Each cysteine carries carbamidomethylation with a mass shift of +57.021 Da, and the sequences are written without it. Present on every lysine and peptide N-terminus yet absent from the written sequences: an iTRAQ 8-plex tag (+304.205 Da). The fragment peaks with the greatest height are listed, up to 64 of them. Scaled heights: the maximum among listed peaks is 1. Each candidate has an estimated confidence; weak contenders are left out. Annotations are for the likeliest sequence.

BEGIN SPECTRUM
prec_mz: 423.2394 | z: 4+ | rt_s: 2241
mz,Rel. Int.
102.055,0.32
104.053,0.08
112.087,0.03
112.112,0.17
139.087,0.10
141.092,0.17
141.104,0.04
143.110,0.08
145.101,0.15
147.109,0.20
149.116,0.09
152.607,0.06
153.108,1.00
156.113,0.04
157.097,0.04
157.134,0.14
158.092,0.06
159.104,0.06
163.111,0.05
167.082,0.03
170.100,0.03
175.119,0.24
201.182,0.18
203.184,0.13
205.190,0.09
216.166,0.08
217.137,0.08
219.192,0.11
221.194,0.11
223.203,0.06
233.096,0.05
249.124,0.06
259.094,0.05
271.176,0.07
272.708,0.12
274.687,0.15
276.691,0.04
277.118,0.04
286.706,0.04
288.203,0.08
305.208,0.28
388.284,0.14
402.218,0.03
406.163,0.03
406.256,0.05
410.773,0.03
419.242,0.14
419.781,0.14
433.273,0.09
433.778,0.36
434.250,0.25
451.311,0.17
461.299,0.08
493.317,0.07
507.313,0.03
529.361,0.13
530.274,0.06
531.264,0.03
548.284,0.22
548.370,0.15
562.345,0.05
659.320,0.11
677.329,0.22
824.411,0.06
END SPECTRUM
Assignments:
433.778 → b2(2+)
102.055 → E immonium
434.250 → b1
175.119 → y1
548.284 → y4
677.329 → y5
419.242 → y3
659.320 → y5-H2O
288.203 → y2
104.053 → M immonium
271.176 → y2-NH3
824.411 → y6
158.092 → y1-NH3
530.274 → y4-H2O
406.256 → a1
507.313 → b3(2+)
531.264 → y4-NH3
402.218 → y3-NH3
112.087 → R-NH3 immonium
Assignment: EKFEEMIR (99%)
Modified residues: only the fixed ones
Calculated mass: 1688.9381 Da
Bonds covered: 7 of 7
From protein: T-complex protein 1 subunit epsilon (CCT5, A0A452F3U3)
Residues: 283-290
Species: Capra hircus
Order not fixed by the main ion series: none

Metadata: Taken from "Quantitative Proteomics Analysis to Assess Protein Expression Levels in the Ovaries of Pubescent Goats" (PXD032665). Organism(s): Capra hircus. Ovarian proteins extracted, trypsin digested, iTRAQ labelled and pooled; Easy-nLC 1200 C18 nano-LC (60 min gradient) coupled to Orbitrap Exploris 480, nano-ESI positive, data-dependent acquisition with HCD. Conditions of this sample: strain: Anhui white goat; material: ovary; itraq mix: prepubertal and pubertal ovaries. The proteins were cleaved with trypsin.